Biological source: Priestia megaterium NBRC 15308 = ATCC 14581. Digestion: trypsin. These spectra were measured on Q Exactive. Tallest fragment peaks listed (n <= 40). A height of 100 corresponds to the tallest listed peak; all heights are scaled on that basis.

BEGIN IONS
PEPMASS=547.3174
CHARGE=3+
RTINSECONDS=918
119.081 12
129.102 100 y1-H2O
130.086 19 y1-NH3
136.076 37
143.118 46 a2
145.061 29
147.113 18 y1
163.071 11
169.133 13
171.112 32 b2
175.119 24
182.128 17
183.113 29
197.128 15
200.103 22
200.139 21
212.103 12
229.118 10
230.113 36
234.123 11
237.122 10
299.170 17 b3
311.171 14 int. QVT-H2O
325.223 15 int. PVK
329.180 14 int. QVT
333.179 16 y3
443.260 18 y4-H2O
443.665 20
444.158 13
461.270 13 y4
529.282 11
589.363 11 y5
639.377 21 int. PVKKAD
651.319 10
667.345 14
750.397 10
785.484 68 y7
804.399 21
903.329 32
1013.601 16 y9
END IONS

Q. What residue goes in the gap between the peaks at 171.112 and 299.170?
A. The match is glutamine (Q): gap 128.058, residue mass 128.059.

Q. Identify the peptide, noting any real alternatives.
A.
- VAQVTQVEPVKKADK [secure]

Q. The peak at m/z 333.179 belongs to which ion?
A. The ion observed at m/z 333.179 is y3. It represents the last 3 residues (ADK), charge 1+.